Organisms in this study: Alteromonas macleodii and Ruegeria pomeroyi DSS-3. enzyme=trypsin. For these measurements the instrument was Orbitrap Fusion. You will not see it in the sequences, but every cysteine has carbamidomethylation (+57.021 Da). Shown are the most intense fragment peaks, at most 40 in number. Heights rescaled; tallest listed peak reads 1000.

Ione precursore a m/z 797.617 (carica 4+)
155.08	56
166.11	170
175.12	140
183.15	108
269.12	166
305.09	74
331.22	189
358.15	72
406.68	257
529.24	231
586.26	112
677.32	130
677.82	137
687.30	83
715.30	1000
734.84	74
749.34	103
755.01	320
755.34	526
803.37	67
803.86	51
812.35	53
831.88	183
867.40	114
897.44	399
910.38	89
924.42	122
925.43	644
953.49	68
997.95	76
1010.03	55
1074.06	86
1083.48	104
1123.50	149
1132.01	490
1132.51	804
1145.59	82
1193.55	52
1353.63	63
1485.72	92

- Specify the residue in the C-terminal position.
  Arginine, i.e. R.

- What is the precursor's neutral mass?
  3186.439 Da, where the mass equals 4 times (m/z − 1.00728).

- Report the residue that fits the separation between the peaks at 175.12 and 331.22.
  The observed gap, 156.10, agrees with the residue mass of arginine (R), 156.10.

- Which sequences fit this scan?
  ARGEDGEPIPGNFNAGHDYGTAGLSEEDRR
Assignment confidence: firm

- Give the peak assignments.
  155.08,int(PG)
166.11,y_2^2+
175.12,y_1
269.12,int(PGN)
331.22,y_2
358.15,b_7^2+
406.68,b_8^2+
529.24,b_5
586.26,b_6
677.32,y_12^2+
677.82,y_12^2+ M+1
687.30,y_5-NH3
715.30,b_7
734.84,y_13^2+
755.01,y_21^3+
755.34,y_21^3+ M+1
803.37,y_14^2+
812.35,b_8
831.88,y_15^2+
867.40,y_16^2+
897.44,a_9
924.42,y_17^2+
925.43,b_9
997.95,y_18^2+
1083.48,y_20^2+
1123.50,y_21-NH3^2+
1132.01,y_21^2+
1132.51,y_21^2+ M+1
1193.55,b_12
1353.63,y_12

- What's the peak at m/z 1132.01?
  m/z 1132.01 is assigned as y_21^2+, that is, the last 21 residues (PGNFNAGHDYGTAGLSEEDRR), charge 2+.

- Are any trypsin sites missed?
  2 in total, after R2 and R29.